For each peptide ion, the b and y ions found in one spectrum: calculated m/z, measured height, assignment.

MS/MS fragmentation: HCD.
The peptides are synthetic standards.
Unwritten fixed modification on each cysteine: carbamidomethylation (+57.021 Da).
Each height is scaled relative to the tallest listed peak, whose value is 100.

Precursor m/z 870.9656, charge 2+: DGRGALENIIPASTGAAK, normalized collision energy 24
147.1128 6.0 y1
218.1499 7.0 y2
329.1568 1.0 b3
346.2085 6.0 y4
447.2562 4.0 y5
534.2882 5.0 y6
699.3420 7.0 b7
702.3781 74.0 y8
762.3943 6.0 b16^2
797.9128 8.0 b17^2
813.4521 100.0 y17^2
815.4622 11.0 y9
926.4690 12.0 b9
1039.5531 73.0 b10
1042.5891 7.0 y11
1207.6429 4.0 b12
1395.7227 2.0 b14
1412.7744 2.0 y15
1523.7812 7.0 b16
1594.8184 2.0 b17

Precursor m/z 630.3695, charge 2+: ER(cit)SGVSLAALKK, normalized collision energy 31
147.1128 12.0 y1
275.2078 19.0 y2
287.1350 12.0 b2
365.7447 2.0 y7^2
374.1670 5.0 b3
388.2918 11.0 y3
415.2789 3.0 y8^2
431.1885 2.0 b4
443.7896 5.0 y9^2
459.3289 15.0 y4
487.3057 26.0 y10^2
530.3661 21.0 y5
565.8482 2.0 y11^2
643.4501 18.0 y6
730.4822 89.0 y7
829.5505 11.0 y8
886.5720 30.0 y9
973.6041 100.0 y10

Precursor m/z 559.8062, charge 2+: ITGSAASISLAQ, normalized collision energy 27
147.0764 100.0 y1
215.1390 8.5 b2
218.1135 42.6 y2
272.1605 4.3 b3
331.1976 4.3 y3
418.2296 8.5 y4
430.2296 10.6 b5
501.2667 12.8 b6
588.2988 6.4 b7
689.3828 8.5 y7
701.3828 6.4 b8
788.4149 8.5 b9
847.4520 2.1 y9
901.4989 2.1 b10
972.5360 29.8 b11